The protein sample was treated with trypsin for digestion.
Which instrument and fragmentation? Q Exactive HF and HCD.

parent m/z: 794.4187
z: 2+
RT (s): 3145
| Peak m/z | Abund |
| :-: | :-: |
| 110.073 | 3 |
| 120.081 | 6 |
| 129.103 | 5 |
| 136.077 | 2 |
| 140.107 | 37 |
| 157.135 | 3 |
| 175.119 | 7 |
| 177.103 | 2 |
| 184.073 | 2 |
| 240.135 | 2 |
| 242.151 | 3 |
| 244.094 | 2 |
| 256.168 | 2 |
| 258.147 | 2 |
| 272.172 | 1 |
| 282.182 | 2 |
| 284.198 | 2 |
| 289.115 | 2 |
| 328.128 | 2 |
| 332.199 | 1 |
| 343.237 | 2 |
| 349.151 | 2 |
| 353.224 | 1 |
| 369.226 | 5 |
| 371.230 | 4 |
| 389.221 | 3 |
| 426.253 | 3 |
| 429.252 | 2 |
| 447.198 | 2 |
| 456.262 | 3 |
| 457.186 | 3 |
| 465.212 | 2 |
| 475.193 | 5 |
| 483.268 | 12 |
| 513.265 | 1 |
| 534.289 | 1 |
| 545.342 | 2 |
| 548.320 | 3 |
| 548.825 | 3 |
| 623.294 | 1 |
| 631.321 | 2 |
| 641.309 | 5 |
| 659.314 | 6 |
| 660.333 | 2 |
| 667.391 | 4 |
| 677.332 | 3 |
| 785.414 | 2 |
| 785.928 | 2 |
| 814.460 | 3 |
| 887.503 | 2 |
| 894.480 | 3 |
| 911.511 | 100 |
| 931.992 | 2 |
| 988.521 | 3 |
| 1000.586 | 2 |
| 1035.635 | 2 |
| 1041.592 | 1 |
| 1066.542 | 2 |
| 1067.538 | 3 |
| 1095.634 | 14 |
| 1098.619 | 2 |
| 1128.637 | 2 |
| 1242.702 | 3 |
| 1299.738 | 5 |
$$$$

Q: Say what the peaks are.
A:
175.119	y1 +R
272.172	y2 +P
369.226	y3 +P
483.268	y5 +GG
667.391	y6 +K[+56.0262]
814.460	y7 +F
911.511	y8 +P
456.262	y8++
1095.634	y9 +K[+56.0262]
548.320	y9++
1242.702	y10 +F
289.115	b4
677.332	b7 +GFK[+56.0262]
894.480	y8-NH3
184.073	b3-H2O
328.128	b5-H2O
475.193	b6-H2O
659.314	b7-H2O
785.414	precursor-H2O++
242.151	internal-K[+56.0262]G
282.182	internal-K[+56.0262]P
332.199	internal-FK[+56.0262]
349.151	internal-GSGF
389.221	internal-GFK[+56.0262]
429.252	internal-FK[+56.0262]P
120.081	Imm-F
548.825	y9++ isotope

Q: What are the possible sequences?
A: {"GSGSGFK[+56.0262]PFK[+56.0262]GGPPR": 0.90}

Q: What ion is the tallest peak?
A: That's y8 at m/z 911.511, in other words the last 8 residues (PFKGGPPR), charge 1+.

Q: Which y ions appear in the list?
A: y1, y2, y3, y5, y6, y7, y8, y9 and y10.

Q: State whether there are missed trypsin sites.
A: None.